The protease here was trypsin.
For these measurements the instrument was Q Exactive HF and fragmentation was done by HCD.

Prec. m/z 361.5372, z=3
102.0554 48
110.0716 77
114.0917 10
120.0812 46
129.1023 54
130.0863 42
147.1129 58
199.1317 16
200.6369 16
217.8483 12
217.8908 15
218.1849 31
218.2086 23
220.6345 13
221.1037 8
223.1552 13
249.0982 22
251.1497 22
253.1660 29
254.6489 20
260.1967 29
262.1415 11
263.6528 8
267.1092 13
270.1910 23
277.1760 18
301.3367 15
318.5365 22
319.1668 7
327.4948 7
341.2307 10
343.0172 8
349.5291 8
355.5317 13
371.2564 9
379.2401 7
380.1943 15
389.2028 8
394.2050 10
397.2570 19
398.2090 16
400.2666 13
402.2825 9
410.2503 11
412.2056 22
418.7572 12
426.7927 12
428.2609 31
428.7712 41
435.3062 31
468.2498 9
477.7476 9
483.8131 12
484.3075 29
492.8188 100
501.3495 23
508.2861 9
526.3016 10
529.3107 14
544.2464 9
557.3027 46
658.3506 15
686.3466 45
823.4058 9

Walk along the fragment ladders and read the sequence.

Precursor neutral mass is 1081.590 Da (m/z 361.5372, charge state 3+).

y ions in order from the C-terminus, measured from water plus a proton (19.018):
y1 147.1129: +128.0951 = K
y2 260.1967: +113.0838 = L/I
y3 397.2570: +137.0603 = H
y4 526.3016: +129.0446 = E
Going from the last y ion to the whole peptide (MH+): 556.30 = a gap of unknown composition

b ladder as read from the N-terminus, with a proton (1.007) as the base:
b2 270.1910: +269.1837 = a gap, perhaps L/I + R
b3 341.2307: +71.0397 = A
b4 428.2609: +87.0302 = S
b5 557.3027: +129.0418 = E
b6 686.3466: +129.0439 = E
b7 823.4058: +137.0592 = H
Spacing between the final b ion and MH+ minus water: 241.18 = a gap, perhaps K + L/I

Putting the steps together: [gap 269.1837]ASEEHLK. This is not a full sequence. Leu and Ile weigh the same, so both are written L.

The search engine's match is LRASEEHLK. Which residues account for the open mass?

269.1837 Da is LR, whose residues add up to 269.185.
Calculated mass 1081.588 Da; observed 1081.590 Da.

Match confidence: firm
Ions assigned: [(110.0716, "imm H"), (147.1129, "y1"), (129.1023, "y1-H2O"), (102.0554, "imm E"), (557.3027, "b5"), (686.3466, "b6"), (130.0863, "y1-NH3"), (428.2609, "b4"), (253.1660, "b2-NH3"), (260.1967, "y2"), (270.1910, "b2"), (412.2056, "b7++"), (249.0982, "int. EH-H2O"), (251.1497, "int. HL"), (254.6489, "y4-H2O++"), (397.2570, "y3"), (199.1317, "y3++"), (658.3506, "a6"), (380.1943, "int. EHL"), (529.3107, "a5"), (223.1552, "int. HL-CO"), (400.2666, "a4"), (267.1092, "int. EH"), (355.5317, "parent-H2O+++"), (410.2503, "b4-H2O"), (526.3016, "y4"), (341.2307, "b3"), (508.2861, "y4-H2O"), (823.4058, "b7"), (263.6528, "y4++"), (319.1668, "y5-H2O++")]